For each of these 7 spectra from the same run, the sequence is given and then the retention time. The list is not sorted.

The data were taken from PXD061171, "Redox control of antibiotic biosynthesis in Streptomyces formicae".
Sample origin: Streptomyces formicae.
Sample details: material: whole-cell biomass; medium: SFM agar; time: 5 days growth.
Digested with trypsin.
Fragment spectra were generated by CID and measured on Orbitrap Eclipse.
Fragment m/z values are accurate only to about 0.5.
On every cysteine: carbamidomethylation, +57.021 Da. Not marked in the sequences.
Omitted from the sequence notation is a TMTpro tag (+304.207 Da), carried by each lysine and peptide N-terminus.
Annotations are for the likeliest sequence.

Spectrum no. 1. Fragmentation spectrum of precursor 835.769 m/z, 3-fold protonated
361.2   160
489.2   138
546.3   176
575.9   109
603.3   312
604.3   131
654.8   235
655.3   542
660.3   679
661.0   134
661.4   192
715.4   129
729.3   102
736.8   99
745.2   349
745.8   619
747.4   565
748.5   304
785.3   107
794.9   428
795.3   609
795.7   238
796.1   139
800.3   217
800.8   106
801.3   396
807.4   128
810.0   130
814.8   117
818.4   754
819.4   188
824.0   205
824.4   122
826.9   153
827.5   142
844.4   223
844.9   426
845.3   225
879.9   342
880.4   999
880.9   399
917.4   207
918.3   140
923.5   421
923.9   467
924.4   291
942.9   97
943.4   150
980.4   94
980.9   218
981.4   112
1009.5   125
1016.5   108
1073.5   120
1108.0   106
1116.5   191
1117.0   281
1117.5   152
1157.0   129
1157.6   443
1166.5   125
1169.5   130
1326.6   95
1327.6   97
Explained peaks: [(361.2, "y3"), (489.2, "y4"), (546.3, "y5"), (603.3, "y6"), (660.3, "y7"), (747.4, "y8"), (818.4, "y9"), (917.4, "y10"), (1016.5, "y11"), (801.3, "y16^2"), (1326.6, "b11"), (745.8, "b12^2"), (795.3, "b13^2"), (844.9, "b14^2"), (880.4, "b15^2"), (923.9, "b16^2"), (980.9, "b18^2"), (1117.0, "b21^2"), (1166.5, "b22^2"), (729.3, "y8-H2O"), (800.3, "y9-H2O"), (654.8, "b11-H2O^2"), (604.3, "y6+i"), (748.5, "y8+i"), (819.4, "y9+i"), (918.3, "y10+i"), (1327.6, "b11+i")]
Putative IDs:
* LGGTVDGTYSAYVVASGGGQSVR - 99%
tR = 73.2 min

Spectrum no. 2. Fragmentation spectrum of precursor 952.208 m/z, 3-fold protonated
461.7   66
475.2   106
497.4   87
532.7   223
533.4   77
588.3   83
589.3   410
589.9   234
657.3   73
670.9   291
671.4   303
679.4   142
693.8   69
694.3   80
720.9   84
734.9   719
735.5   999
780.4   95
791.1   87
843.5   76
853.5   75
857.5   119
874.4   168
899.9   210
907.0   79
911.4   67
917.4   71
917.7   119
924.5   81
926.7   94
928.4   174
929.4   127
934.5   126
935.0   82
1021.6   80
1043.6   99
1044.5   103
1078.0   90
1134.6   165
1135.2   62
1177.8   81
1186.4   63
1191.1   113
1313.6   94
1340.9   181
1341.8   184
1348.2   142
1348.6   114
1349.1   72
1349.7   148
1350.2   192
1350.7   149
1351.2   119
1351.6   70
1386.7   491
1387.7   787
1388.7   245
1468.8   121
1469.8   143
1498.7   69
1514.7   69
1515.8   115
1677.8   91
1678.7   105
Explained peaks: [(475.2, "y4"), (588.3, "y5"), (928.4, "y8"), (1043.6, "y9"), (1386.7, "y12"), (694.3, "y12^2"), (1514.7, "y13"), (1677.8, "y14"), (461.7, "b3^2"), (497.4, "b4^2"), (532.7, "b5^2"), (1177.8, "b6"), (589.3, "b6^2"), (671.4, "b7^2"), (1468.8, "b8"), (734.9, "b8^2"), (857.5, "b10^2"), (907.0, "b11^2"), (1078.0, "b14^2"), (1134.6, "b15^2"), (1191.1, "b16^2"), (911.4, "y8-NH3"), (1340.9, "b19^2 or b7"), (929.4, "y8+i"), (1678.7, "y14+i")]
Putative IDs:
* KGQAALYQPFVDNLIIGENR - 99%
tR = 89.3 min

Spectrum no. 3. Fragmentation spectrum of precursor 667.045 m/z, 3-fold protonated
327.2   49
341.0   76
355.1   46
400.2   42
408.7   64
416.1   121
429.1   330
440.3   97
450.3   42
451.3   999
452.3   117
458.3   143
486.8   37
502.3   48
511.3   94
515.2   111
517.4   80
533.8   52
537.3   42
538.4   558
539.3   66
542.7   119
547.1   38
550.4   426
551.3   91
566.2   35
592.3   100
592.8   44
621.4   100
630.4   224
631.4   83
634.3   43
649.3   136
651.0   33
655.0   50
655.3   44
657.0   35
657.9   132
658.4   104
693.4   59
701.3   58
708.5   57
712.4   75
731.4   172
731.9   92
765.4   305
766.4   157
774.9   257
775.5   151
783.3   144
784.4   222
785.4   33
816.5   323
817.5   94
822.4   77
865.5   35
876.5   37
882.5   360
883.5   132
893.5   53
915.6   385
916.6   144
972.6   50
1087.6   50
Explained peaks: [(451.3, "y1"), (538.4, "y2"), (784.4, "y4"), (542.7, "y7^2"), (592.3, "y8^2"), (517.4, "b2"), (630.4, "b3"), (816.5, "b4"), (915.6, "b5"), (458.3, "b5^2"), (972.6, "b6"), (486.8, "b6^2"), (1087.6, "b7"), (731.4, "b10^2"), (774.9, "b11^2"), (533.8, "y7-H2O^2"), (657.0, "b9-H2O^2"), (452.3, "y1+i"), (539.3, "y2+i"), (631.4, "b3+i"), (785.4, "y4+i"), (817.5, "b4+i"), (916.6, "b5+i")]
Putative IDs:
* LVLWVGDQDMSK - 99%
tR = 93.3 min

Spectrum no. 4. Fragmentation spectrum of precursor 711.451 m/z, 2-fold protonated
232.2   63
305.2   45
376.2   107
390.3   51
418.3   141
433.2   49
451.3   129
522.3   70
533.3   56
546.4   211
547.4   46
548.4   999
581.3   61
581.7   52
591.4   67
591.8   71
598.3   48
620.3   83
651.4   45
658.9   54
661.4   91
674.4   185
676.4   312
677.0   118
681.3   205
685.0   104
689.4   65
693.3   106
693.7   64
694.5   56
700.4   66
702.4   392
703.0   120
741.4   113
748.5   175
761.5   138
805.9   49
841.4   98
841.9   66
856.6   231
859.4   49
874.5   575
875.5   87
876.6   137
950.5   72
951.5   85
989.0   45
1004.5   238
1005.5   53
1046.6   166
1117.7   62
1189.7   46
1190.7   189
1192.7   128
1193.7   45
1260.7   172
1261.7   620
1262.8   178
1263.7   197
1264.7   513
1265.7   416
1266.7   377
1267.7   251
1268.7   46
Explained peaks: [(451.3, "y1"), (548.4, "y2"), (661.4, "y3"), (748.5, "y4"), (876.6, "y5"), (1046.6, "y7"), (376.2, "b1"), (546.4, "b3"), (674.4, "b4"), (761.5, "b5"), (874.5, "b6"), (856.6, "b6-H2O"), (702.4, "prec-H2O^2"), (547.4, "b3+i"), (875.5, "b6+i")]
Putative IDs:
* AGIQSLPK - 99%
tR = 62.2 min

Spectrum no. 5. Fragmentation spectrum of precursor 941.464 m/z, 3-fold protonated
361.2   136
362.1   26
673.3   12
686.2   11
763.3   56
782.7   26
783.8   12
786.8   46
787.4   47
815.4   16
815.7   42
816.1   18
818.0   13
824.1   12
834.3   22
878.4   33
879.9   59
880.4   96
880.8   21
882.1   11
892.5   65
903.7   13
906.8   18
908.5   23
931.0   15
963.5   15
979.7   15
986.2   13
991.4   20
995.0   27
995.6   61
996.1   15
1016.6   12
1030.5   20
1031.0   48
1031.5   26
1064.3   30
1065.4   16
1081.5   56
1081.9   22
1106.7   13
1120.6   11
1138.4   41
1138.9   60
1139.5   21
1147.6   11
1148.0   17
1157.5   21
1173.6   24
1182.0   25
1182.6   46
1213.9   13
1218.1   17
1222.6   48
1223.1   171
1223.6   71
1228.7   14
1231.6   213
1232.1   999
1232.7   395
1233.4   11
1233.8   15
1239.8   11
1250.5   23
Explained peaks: [(361.2, "y4"), (763.3, "y8"), (834.3, "y9"), (1064.3, "y11"), (1250.5, "y12"), (786.8, "b11^2"), (880.4, "b12^2"), (995.0, "b14^2"), (1138.4, "b17^2"), (1182.0, "b18^2"), (1231.6, "b19^2"), (1222.6, "b19-H2O^2"), (362.1, "y4+i"), (1065.4, "y11+i")]
Putative IDs:
* QIQADRAEQDLWTEATDSVPTGS - 99%
tR = 78.4 min

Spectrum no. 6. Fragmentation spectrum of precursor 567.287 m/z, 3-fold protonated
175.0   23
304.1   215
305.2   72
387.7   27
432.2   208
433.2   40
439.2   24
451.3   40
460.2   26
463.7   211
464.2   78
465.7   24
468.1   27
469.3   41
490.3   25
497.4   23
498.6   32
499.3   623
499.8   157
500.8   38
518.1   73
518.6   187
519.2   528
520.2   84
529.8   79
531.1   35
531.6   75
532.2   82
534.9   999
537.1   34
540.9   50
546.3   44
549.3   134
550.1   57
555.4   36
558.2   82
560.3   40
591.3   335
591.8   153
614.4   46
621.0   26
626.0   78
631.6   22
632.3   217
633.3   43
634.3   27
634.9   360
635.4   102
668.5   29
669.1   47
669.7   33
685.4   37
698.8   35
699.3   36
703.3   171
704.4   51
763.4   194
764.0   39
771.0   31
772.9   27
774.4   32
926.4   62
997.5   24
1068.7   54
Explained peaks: [(175.0, "y1"), (304.1, "y2"), (432.2, "y3"), (632.3, "y5"), (703.3, "y6"), (774.4, "y7"), (387.7, "y7^2"), (469.3, "y8^2"), (926.4, "b5"), (463.7, "b5^2"), (997.5, "b6"), (499.3, "b6^2"), (534.9, "b7^2"), (634.9, "b9^2"), (698.8, "b10^2"), (614.4, "y5-H2O"), (519.2, "y4 or b2"), (591.3, "y10^2 or b8^2"), (763.4, "b4 or b11^2"), (433.2, "y3+i"), (633.3, "y5+i"), (704.4, "y6+i")]
Putative IDs:
* DVDEYAALSQER - 99%
tR = 59.1 min

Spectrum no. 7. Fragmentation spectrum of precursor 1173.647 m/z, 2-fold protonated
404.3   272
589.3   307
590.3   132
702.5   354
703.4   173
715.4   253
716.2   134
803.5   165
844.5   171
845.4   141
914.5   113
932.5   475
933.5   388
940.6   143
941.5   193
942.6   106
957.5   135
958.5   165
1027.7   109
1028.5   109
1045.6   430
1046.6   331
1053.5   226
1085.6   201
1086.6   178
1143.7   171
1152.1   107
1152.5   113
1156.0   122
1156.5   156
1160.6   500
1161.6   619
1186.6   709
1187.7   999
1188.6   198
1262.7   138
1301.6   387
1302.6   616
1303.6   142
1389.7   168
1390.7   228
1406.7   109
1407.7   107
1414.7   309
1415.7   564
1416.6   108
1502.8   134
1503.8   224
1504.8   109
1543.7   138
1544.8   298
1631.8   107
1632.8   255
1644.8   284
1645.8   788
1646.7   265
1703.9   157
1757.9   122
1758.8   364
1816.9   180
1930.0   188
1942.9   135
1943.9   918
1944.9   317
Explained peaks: [(715.4, "y7"), (844.5, "y8"), (957.5, "y9"), (1085.6, "y11"), (1186.6, "y12"), (1301.6, "y13"), (1414.7, "y14"), (1543.7, "y15"), (1644.8, "y16"), (1757.9, "y17"), (1942.9, "y19"), (404.3, "b1"), (589.3, "b3"), (702.5, "b4"), (803.5, "b5"), (932.5, "b6"), (1045.6, "b7"), (1160.6, "b8"), (1389.7, "b11"), (1502.8, "b12"), (1631.8, "b13"), (914.5, "b6-H2O"), (1027.7, "b7-H2O"), (1143.7, "b8-NH3"), (590.3, "b3+i"), (703.4, "b4+i"), (716.2, "y7+i"), (1046.6, "b7+i")]
Putative IDs:
* VGQITEIDTGAIEALLADGR - 99%
tR = 103.1 min